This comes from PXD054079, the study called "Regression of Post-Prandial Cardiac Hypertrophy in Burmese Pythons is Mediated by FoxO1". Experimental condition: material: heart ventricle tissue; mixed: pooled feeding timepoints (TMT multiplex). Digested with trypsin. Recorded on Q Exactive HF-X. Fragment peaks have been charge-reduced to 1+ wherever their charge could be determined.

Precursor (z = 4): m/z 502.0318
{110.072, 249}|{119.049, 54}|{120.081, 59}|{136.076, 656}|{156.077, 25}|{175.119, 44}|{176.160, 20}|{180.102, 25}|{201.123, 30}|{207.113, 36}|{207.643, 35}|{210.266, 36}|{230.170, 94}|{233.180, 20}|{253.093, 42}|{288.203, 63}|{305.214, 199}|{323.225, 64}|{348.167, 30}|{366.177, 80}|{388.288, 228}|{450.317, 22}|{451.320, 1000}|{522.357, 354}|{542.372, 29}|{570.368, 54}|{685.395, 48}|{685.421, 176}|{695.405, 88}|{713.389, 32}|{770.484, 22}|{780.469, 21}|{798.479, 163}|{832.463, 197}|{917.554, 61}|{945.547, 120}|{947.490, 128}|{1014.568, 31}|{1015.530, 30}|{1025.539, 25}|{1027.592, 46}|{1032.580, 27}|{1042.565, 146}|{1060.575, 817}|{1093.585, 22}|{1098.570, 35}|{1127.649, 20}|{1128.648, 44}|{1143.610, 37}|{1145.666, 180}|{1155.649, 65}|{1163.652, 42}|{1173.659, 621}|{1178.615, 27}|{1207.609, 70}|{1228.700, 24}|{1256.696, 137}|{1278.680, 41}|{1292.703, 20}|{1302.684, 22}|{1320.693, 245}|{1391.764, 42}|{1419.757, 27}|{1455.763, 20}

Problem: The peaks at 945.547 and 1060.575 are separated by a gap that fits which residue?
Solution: The peaks are 115.028 apart, matching aspartate (D) with residue mass 115.027.

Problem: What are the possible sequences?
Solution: LDHK[TMTpro]FDLM[Oxidation]YAK[TMTpro]
Reliability: 0.99

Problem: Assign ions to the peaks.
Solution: 451.32: y1; 522.36: y2; 685.42: y3; 832.46: y4; 366.18: b3; 798.48: b4; 945.55: b5; 1060.58: b6; 1173.66: b7; 1320.69: b8; 348.17: b3-H2O; 780.47: b4-H2O; 1042.57: b6-H2O; 1155.65: b7-H2O; 1256.70: b8-CH4SO; 1302.68: b8-H2O; 1419.76: b9-CH4SO; 201.12: a2; 770.48: a4; 917.55: a5; 1032.58: a6; 1145.67: a7; 1292.70: a8; 253.09: internal DH; 542.37: internal HK[TMTpro]-CO; 570.37: internal HK[TMTpro]; 685.40: internal DHK[TMTpro]; 695.41: internal K[TMTpro]FD; 110.07: immonium H; 120.08: immonium F; 136.08: immonium Y; 305.21: cleaved tag

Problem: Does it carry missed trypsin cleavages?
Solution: n = 1; after K4.